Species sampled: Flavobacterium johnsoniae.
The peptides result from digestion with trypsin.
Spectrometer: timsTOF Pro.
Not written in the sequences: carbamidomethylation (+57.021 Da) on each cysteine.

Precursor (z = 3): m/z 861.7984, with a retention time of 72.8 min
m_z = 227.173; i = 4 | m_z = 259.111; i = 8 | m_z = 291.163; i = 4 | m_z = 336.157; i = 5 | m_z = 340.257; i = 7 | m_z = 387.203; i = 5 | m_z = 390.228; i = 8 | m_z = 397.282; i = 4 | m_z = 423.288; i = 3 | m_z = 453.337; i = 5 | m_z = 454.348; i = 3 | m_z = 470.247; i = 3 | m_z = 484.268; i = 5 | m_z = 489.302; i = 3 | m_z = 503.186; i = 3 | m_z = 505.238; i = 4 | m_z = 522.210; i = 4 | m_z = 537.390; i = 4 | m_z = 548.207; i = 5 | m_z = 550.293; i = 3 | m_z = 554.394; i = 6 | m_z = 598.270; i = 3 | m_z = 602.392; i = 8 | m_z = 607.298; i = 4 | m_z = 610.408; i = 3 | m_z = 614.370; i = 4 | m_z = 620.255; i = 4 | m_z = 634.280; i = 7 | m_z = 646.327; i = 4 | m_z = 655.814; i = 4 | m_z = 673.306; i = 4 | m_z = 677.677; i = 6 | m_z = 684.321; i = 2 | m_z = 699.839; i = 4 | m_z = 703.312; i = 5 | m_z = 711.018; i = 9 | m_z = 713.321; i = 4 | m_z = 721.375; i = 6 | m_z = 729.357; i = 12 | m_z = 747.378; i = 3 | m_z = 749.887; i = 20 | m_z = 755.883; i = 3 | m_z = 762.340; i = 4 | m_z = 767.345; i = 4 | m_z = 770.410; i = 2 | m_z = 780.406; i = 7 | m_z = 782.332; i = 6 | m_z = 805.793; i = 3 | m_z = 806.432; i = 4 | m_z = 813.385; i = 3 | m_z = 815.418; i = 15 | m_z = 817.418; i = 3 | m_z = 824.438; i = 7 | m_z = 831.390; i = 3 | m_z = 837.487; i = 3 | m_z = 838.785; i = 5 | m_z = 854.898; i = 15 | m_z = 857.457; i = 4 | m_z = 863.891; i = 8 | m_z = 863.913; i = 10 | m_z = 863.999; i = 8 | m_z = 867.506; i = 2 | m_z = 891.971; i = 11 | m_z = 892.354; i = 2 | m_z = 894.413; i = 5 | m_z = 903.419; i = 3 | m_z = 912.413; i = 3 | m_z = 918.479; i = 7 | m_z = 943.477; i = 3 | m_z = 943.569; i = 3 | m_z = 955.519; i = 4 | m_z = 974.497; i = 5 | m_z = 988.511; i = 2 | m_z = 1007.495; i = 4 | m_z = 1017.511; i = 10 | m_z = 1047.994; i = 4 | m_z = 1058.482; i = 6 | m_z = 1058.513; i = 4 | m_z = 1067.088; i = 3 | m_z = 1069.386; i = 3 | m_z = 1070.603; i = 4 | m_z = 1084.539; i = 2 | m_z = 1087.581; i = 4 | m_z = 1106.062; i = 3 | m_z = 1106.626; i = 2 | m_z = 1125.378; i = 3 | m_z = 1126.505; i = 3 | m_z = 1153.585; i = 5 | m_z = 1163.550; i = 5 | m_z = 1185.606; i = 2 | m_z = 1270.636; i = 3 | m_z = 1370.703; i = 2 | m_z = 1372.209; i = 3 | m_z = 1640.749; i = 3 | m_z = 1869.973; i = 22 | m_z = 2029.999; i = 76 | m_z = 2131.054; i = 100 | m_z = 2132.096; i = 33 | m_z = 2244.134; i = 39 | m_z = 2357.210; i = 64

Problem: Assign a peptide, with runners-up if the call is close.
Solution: LILLTCSATIGAVSNSDHQLVVSGK
Estimated confidence: secure, 99%

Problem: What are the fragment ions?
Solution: 291.163 = y3, 390.228 = y4, 489.302 = y5, 602.392 = y6, 867.506 = y8, 1270.636 = y12, 891.971 = y18++, 1869.973 = y19, 2029.999 = y20, 2131.054 = y21, 2244.134 = y22, 2357.210 = y23, 227.173 = b2, 340.257 = b3, 453.337 = b4, 554.394 = b5, 955.519 = b9-H2O, 918.479 = b18-H2O++

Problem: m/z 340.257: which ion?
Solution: That's b3 at m/z 340.257, in other words the first 3 residues (LIL), charge 1+.

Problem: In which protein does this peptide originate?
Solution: Large ribosomal subunit protein uL2 (rplB, A5FMZ7), residues 183 to 207.